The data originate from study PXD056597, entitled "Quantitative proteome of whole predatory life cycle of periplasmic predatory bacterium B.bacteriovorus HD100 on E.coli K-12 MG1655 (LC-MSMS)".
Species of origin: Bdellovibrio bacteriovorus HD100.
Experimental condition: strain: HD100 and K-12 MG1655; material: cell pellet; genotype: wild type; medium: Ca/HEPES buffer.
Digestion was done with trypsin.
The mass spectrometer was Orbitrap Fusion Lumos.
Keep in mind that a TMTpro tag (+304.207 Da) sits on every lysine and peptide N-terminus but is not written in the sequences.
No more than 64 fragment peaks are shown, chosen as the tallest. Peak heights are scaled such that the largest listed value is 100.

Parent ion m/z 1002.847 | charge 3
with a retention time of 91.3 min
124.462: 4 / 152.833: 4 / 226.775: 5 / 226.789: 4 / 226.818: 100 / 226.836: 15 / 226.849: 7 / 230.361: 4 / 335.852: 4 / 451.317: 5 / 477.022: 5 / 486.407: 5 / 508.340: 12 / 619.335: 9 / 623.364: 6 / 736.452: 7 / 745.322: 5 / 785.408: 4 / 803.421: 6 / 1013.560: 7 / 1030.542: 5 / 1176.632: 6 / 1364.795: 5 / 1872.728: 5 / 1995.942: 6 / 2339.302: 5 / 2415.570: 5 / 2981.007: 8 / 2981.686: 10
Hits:
1) GEGAPSPIYEGEDSVIAYMLDGK (90%)
PTMs: only the fixed ones; Molecular formula: C121[13C]14H210N26[15N]4O44S; Cleavages seen: 9 of 22; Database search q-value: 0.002; Precursor neutral mass: 3005.519 Da; Order not shown by the fragments: G1-A4, P5-S6, P7-I8, E10-A17, Y18-M19
Fragment assignments: 451.32 [y1] | 508.34 [y2] | 619.34 [b4] | 623.36 [y3] | 736.45 [y4] | 785.41 [b6-18] | 803.42 [b6] | 1013.56 [b8] | 1030.54 [y6] | 1176.63 [b9]